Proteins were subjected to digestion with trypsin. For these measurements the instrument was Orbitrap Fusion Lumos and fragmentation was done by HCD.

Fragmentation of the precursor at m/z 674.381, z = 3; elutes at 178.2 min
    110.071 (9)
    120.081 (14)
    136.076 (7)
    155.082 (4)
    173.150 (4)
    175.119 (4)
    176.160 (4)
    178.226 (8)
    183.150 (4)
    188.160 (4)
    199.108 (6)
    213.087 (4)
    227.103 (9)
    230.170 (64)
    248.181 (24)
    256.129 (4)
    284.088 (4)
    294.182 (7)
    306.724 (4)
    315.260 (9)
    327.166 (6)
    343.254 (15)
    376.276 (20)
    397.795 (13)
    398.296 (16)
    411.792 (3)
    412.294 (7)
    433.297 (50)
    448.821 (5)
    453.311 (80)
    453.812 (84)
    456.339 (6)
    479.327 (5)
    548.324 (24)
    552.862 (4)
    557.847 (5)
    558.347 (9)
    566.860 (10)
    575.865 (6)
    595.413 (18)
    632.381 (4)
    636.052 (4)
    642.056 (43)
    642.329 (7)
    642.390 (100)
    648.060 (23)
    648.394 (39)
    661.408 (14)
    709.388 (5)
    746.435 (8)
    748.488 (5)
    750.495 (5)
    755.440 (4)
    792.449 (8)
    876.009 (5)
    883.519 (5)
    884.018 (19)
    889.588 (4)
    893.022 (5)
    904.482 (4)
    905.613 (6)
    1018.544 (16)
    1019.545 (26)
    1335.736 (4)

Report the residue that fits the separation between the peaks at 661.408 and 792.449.
The separation is 131.041, consistent with methionine (M) at residue mass 131.040.

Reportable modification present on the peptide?
Yes, a TMT 6/10/11-plex tag on the N-terminus, phosphorylation on T6 and a TMT 6/10/11-plex tag on K13.

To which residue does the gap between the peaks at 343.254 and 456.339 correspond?
Taking the difference yields 113.085, in agreement with leucine or isoleucine (L/I), residue mass 113.084.

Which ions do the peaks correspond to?
230.170 cleaved tag, 306.724 b3++, 315.260 a1, 343.254 b1, 376.276 y1, 411.792 b5++, 433.297 y2, 453.311 b6-H3PO4++, 453.812 b6-H3PO4++ isotope, 456.339 b2, 548.324 y3, 595.413 b3-NH3, 661.408 y4, 792.449 y5, 905.613 b6-H3PO4, 1018.544 y7

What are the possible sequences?
[+229.1629]-ILRPLT[+79.9663]PEMIDGK[+229.1629], 0.99

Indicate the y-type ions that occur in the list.
y1, y2, y3, y4, y5 and y7.

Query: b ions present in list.
b1, b2, b3 and b5.

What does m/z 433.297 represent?
m/z 433.297 is identified as y2, representing the last 2 residues (GK), charge 1+.

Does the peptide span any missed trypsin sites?
None present.